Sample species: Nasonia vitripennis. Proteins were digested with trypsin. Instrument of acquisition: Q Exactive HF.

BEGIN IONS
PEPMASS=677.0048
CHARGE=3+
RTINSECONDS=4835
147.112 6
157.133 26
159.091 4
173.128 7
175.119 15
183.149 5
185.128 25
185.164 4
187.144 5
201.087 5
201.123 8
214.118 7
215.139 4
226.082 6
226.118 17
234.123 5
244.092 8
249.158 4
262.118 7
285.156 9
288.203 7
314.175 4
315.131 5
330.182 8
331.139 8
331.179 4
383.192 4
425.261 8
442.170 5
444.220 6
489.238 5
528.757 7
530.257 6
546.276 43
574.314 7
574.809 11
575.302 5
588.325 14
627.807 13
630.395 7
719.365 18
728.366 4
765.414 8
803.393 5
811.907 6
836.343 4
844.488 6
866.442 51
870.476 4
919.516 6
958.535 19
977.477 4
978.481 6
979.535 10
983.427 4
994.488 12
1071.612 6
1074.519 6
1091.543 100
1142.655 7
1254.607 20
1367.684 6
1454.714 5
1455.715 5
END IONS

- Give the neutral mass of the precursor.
  Using (m/z − 1.00728) × 3, the mass is 2027.993 Da.

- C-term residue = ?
  R, arginine.

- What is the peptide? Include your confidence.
  #1 LAENFSLYPQFMYHLR, probability 99%

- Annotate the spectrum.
  175.119 y1, 288.203 y2, 425.261 y3, 588.325 y4, 719.365 y5, 994.488 y7, 1091.543 y8, 546.276 y8(2+), 1254.607 y9, 627.807 y9(2+), 1367.684 y10, 1454.714 y11, 185.128 b2, 314.175 b3, 489.238 y7-17(2+), 1074.519 y8-17, 157.133 a2, 173.128 internal SL-28, 201.087 internal AE, 201.123 internal SL, 226.082 internal EN-18, 226.118 internal PQ, 234.123 internal NF-28, 244.092 internal EN, 262.118 internal NF, 315.131 internal AEN, 1455.715 y11 M+1